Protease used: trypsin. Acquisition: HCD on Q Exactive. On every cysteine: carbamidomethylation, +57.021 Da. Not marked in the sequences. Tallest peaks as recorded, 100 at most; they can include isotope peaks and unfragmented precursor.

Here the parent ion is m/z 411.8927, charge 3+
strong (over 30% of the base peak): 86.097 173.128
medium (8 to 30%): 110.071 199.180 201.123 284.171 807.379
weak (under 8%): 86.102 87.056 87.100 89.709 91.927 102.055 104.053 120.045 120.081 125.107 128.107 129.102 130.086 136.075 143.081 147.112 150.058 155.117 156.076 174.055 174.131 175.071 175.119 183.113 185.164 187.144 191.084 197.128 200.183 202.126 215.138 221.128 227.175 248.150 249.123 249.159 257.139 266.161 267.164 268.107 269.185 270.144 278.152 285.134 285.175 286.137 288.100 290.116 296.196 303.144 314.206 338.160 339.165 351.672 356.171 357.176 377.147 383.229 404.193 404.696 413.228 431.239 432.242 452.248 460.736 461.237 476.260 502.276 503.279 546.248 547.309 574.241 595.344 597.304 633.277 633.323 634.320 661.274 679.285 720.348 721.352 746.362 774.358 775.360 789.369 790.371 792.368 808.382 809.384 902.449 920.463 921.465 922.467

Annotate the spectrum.
immonium L/I = 86.097, immonium L/I M+1 = 87.100, immonium M = 104.053, immonium H = 110.071, immonium F = 120.081, y1-18 = 129.102, y1-17 = 130.086, y1 = 147.112, a2 = 173.128, a2 M+1 = 174.131, internal-SS = 175.071, b2-18 = 183.113, internal-IL-28 = 199.180, internal-IL-28 M+1 = 200.183, b2 = 201.123, b2 M+1 = 202.126, internal-IL = 227.175, internal-FH-28 = 257.139, y2-18 = 266.161, y2-18 M+1 = 267.164, y2 = 284.171, internal-FH = 285.134, y2 M+1 = 285.175, internal-FH M+1 = 286.137, internal-SMA = 290.116, b3-18 = 296.196, b3 = 314.206, y6-18(2+) = 351.672, internal-AFH = 356.171, internal-AFH M+1 = 357.176, internal-SSMA = 377.147, y7(2+) = 404.193, y7(2+) M+1 = 404.696, y3-18 = 413.228, y3 = 431.239, y3 M+1 = 432.242, y8(2+) = 460.736, y8(2+) M+1 = 461.237, y4 = 502.276, y4 M+1 = 503.279, y6 = 720.348, y6 M+1 = 721.352, y7-18 = 789.369, y7-18 M+1 = 790.371, y7 = 807.379, y7 M+1 = 808.382, y7 M+2 = 809.384, y8-18 = 902.449, y8 = 920.463, y8 M+1 = 921.465, y8 M+2 = 922.467

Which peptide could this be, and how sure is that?
1. ISILSSMAFHK (0.99)

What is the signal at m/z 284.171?
The peak at m/z 284.171 is assigned to y2, which represents the last 2 residues (HK), charge 1+.